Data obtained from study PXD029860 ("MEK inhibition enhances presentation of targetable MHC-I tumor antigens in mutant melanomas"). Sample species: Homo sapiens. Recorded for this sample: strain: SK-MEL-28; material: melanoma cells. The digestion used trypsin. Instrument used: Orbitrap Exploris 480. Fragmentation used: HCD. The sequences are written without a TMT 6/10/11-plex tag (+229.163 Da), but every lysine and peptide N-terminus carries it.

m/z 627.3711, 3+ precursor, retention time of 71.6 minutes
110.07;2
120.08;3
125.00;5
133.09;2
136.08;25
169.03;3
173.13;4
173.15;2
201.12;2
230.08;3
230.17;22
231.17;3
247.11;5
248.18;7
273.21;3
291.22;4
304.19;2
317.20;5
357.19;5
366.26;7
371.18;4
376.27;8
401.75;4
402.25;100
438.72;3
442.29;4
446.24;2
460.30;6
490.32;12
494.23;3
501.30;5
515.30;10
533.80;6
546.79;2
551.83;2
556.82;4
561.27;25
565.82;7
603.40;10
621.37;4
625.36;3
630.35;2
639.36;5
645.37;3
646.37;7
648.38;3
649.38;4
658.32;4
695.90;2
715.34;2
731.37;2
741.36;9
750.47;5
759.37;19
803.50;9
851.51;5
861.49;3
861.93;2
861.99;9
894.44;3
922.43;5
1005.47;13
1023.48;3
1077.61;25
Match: KTDPETFLNK
Est. probability: 98%
Modifications: only the fixed ones
Mass error: -5.8 ppm
Share of listed intensity explained: 48%
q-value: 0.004
Stretches of unproven order: K1-D3, P4-E5
Marked peaks:
- 376.27: y1 +K
- 490.32: y2 +N
- 603.40: y3 +L
- 750.47: y4 +F
- 851.51: y5 +T
- 1077.61: y7 +PE
- 803.50: b3 +KTD
- 402.25: b3^2
- 515.30: b5^2 +PE
- 565.82: b6^2 +T
- 639.36: b7^2 +F
- 695.90: b8^2 +L
- 556.82: b6-H2O^2
- 630.35: b7-H2O^2
- 621.37: precursor-H2O^3
- 120.08: imm. F
- 230.17: cleaved tag